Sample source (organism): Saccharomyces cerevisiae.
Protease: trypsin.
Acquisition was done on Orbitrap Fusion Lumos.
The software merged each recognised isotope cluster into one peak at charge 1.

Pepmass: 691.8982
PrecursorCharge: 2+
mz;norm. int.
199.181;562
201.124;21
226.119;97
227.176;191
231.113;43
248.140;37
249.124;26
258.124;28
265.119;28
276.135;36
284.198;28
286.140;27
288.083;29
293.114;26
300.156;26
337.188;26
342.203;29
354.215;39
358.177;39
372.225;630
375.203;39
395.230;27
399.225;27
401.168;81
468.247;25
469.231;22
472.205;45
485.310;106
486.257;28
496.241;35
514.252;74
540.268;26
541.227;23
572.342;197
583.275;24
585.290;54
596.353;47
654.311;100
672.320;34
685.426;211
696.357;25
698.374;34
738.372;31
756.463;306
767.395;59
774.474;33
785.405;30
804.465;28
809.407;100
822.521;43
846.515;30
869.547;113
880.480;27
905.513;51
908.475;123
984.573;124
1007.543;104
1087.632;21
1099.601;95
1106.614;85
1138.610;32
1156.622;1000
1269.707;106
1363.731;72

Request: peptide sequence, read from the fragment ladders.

For precursor m/z 691.8982 and charge 2+: neutral mass 1381.782 Da.

The y series is read from the C-terminus and starts from water plus a proton (19.018):
y? 372.225: +353.207 = a gap, left open
y? 485.310: +113.085 = L/I
y? 572.342: +87.032 = S
y? 685.426: +113.084 = L/I
y? 756.463: +71.037 = A
y? 869.547: +113.084 = L/I
y? 984.573: +115.026 = D
y? 1099.601: +115.028 = D
y? 1156.622: +57.021 = G
y? 1269.707: +113.085 = L/I
The whole peptide (MH+) lies 113.08 above the last y ion, matching L/I

In the b series, reading runs from the N-terminus and begins at a proton (1.007):
b2 227.176: +226.169 = a gap consistent with L/I + L/I
b3 284.198: +57.022 = G
b4 399.225: +115.027 = D
b5 514.252: +115.027 = D
b7 698.374: +184.122 = maybe A + L/I; order not shown

Partial sequence: LLGDDLALSL[353.207 Da]. Each L may be isoleucine.

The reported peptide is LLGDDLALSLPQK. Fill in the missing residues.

PQK weighs 353.206, for the gap of 353.207.
The whole peptide comes to 1381.782 Da, against 1381.782 measured.

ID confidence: 99%
Fragment assignments: 372.225: y_3; 485.310: y_4; 572.342: y_5; 685.426: y_6; 756.463: y_7; 869.547: y_8; 984.573: y_9; 1099.601: y_10; 1156.622: y_11; 1269.707: y_12; 227.176: b_2; 284.198: b_3; 399.225: b_4; 514.252: b_5; 698.374: b_7; 354.215: y_3-H2O; 1138.610: y_11-H2O; 496.241: b_5-H2O; 880.480: b_9-H2O; 199.181: a_2; 486.257: a_5; 201.124: internal LS; 226.119: internal PQ; 286.140: internal LGD; 288.083: internal GDD; 300.156: internal DLA; 401.168: internal LGDD